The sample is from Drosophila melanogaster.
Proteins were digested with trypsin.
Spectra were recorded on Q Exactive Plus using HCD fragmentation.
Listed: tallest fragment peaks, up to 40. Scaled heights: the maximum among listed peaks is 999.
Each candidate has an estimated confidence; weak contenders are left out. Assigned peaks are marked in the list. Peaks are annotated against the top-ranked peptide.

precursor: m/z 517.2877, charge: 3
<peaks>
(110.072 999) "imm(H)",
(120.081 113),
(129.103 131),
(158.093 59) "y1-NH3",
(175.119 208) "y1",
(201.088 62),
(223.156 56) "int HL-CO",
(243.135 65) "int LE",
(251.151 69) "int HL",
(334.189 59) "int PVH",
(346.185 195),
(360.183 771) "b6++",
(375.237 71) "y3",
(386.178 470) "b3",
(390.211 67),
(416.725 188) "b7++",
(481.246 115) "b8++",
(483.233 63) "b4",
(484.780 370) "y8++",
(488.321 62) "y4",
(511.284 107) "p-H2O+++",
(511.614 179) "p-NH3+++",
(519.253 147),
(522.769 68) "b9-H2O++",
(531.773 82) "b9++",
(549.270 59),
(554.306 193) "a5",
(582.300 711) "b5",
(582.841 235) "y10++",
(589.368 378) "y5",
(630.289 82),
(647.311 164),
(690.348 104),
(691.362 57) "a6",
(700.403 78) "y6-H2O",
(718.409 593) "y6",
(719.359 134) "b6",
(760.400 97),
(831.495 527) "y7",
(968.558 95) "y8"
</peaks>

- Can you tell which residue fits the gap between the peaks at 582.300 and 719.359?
  The spacing comes out at 137.059. That corresponds to histidine (H), residue mass 137.059.

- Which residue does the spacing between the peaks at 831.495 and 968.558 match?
  Spacing 137.063 -> histidine (H), residue mass 137.059.

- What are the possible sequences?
  NRDPVHLETLSIR (prob. 99%)

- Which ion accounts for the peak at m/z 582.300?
  The signal at m/z 582.300 is annotated b5: the first 5 residues (NRDPV), charge 1+.

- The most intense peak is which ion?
  m/z: 110.072 | Ion: imm(H) | Description: the immonium ion of histidine

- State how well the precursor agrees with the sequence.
  The error is +2.6 ppm relative to the theoretical m/z of 517.2864.

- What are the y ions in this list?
  y1, y3, y4, y5, y6, y7, y8 and y10.